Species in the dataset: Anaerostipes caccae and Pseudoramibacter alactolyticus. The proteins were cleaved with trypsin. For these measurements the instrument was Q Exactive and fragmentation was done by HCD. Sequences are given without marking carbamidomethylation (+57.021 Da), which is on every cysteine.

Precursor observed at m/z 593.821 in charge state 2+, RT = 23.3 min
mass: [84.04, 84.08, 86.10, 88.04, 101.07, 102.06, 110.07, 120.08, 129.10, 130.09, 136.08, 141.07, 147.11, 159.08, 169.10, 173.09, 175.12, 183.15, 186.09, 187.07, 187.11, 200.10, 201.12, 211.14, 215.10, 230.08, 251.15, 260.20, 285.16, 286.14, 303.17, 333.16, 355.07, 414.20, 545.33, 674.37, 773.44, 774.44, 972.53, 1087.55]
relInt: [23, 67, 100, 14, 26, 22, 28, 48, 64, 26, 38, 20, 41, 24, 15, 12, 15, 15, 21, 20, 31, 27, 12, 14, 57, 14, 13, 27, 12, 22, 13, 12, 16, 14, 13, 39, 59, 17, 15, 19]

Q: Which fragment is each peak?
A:
147.11	y(1)
260.20	y(2)
545.33	y(5)
674.37	y(6)
773.44	y(7)
972.53	y(9)
215.10	b(2)
286.14	b(3)
414.20	b(4)
129.10	y(1)-H2O
130.09	y(1)-NH3
187.11	a(2)
159.08	internal DA-CO
187.07	internal DA
200.10	internal AQ
84.04	imm. E-H2O
84.08	imm. K-NH3
86.10	imm. L/I
88.04	imm. D
101.07	imm. Q
102.06	imm. E

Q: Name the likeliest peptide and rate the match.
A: VDAQVEAVDLK - confident, 99%